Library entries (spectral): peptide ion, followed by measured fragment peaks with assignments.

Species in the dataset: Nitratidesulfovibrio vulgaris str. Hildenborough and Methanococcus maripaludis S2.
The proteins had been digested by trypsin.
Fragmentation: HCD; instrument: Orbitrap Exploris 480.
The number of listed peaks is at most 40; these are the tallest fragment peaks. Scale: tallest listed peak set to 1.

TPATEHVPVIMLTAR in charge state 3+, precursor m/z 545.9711
```
104.053 [0.08] "imm. M"
110.072 [0.13] "imm. H"
120.081 [0.15]
129.103 [0.07]
169.134 [0.43] "internal-VP-CO"
171.113 [0.13] "a2"
175.120 [0.10] "y1"
197.129 [0.34] "internal-VP"
199.108 [0.07] "b2"
217.138 [0.07]
262.120 [0.09]
305.155 [0.06]
310.214 [0.10] "internal-PVI"
319.152 [0.21] "b6++"
347.205 [0.18] "y3"
368.686 [0.09] "b7++"
416.219 [0.11]
417.213 [0.16] "b8++"
439.193 [0.08] "internal-ATEH"
450.772 [0.34] "y8++"
460.290 [0.40] "y4"
466.748 [0.11] "b9++"
467.239 [0.08]
500.235 [0.08] "b5"
536.248 [0.18] "internal-PATEH"
538.262 [0.12]
591.331 [0.71] "y5"
609.302 [0.17] "a6"
619.286 [0.20] "b6-H2O"
635.318 [0.18] "internal-PATEHV"
637.296 [0.36] "b6"
704.415 [0.91] "y6"
708.369 [0.07] "a7"
718.356 [0.09] "b7-H2O"
730.420 [0.08]
736.365 [0.36] "b7"
803.485 [0.22] "y7"
829.484 [0.09]
900.537 [1.00] "y8"
932.485 [0.13] "b9"
```
Match probability: 99%

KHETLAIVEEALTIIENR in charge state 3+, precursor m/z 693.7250
```
102.055 [0.11] "imm. E"
175.119 [0.06] "y1"
187.145 [0.08] "internal-TL-CO"
215.140 [0.06] "internal-TL"
229.119 [0.10] "internal-VE"
259.093 [0.08] "internal-EE"
289.163 [0.18] "y2"
330.130 [0.09] "internal-EEA"
358.162 [0.08] "internal-VEE"
383.234 [0.05]
397.234 [0.11] "b7++"
418.206 [0.23] "y3"
446.768 [0.10] "b8++"
511.289 [0.20] "b9++"
531.290 [0.66] "y4"
561.804 [0.06]
575.810 [0.33] "b10++"
609.339 [0.07] "b5"
611.329 [0.26] "b11++"
644.374 [0.54] "y5"
667.871 [0.04] "b12++"
668.370 [0.04] "b12++ M+1"
680.375 [0.22] "b6"
709.391 [0.11] "b13-H2O++"
718.390 [0.06] "b13++"
718.899 [0.06]
745.422 [1.00] "y6"
775.444 [0.05] "b7-H2O"
779.442 [0.06]
793.459 [0.42] "b7"
840.498 [0.04] "y7-H2O"
858.507 [0.42] "y7"
892.529 [0.22] "b8"
929.544 [0.24] "y8"
1021.570 [0.13] "b9"
1058.586 [0.16] "y9"
1150.613 [0.10] "b10"
1169.615 [0.05] "y10-H2O"
1187.629 [0.13] "y10"
1221.651 [0.18] "b11"
```
Match probability: 99%

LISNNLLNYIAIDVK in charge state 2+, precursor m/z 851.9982
```
120.081 [0.22]
129.103 [0.18] "y1-H2O"
199.182 [0.79] "a2"
201.124 [0.95] "internal-IS"
227.177 [0.32] "b2"
229.119 [0.98]
246.183 [0.24] "y2"
283.139 [0.21]
328.189 [0.23]
361.209 [0.37] "y3"
396.226 [0.19]
429.205 [0.23]
474.296 [0.18] "y4"
497.275 [0.17]
525.269 [0.31] "b5-NH3"
542.297 [0.24] "b5"
544.360 [0.17]
545.333 [0.53] "y5"
658.419 [0.23] "y6"
730.403 [0.88] "y13-NH3++"
744.440 [0.30]
780.927 [0.52]
821.477 [0.33] "y7"
830.462 [0.53]
887.004 [0.19]
935.524 [0.75] "y8"
960.515 [0.51]
1028.076 [0.19]
1028.565 [0.23]
1031.554 [0.60]
1048.607 [0.89] "y9"
1056.590 [0.19]
1144.636 [0.33]
1161.696 [0.28] "y10"
1275.734 [0.20] "y11"
1291.706 [0.17]
1459.799 [1.00] "y13-NH3"
1476.816 [0.46] "y13"
1560.850 [0.41]
1659.920 [0.26]
```
Match probability: 99%

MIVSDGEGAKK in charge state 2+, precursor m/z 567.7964
```
104.053 [0.10] "imm. M"
129.102 [0.08] "y1-H2O"
130.086 [0.02] "y1-NH3"
147.113 [0.04] "y1"
172.116 [0.14]
175.119 [0.01]
185.165 [0.03] "internal-IV-CO"
187.108 [0.03] "internal-VS"
213.161 [0.02] "internal-IV"
217.137 [1.00] "a2"
245.132 [0.44] "b2"
246.182 [0.02]
251.104 [0.02]
275.209 [0.03] "y2"
317.219 [0.02]
322.139 [0.08]
344.202 [0.05] "b3"
346.246 [0.01] "y3"
363.186 [0.01]
365.179 [0.06]
396.199 [0.03] "y8++"
403.266 [0.07] "y4"
445.733 [0.12] "y9++"
499.177 [0.02]
502.274 [0.06] "y10++"
517.189 [0.02]
532.305 [0.02] "y5"
589.331 [0.14] "y6"
598.245 [0.01]
616.256 [0.03]
645.277 [0.01]
704.357 [0.13] "y7"
744.351 [0.03]
756.347 [0.01]
762.368 [0.02]
773.377 [0.03] "y8-H2O"
791.392 [0.62] "y8"
872.450 [0.07] "y9-H2O"
890.460 [0.99] "y9"
1003.543 [0.10] "y10"
```
Match probability: 99%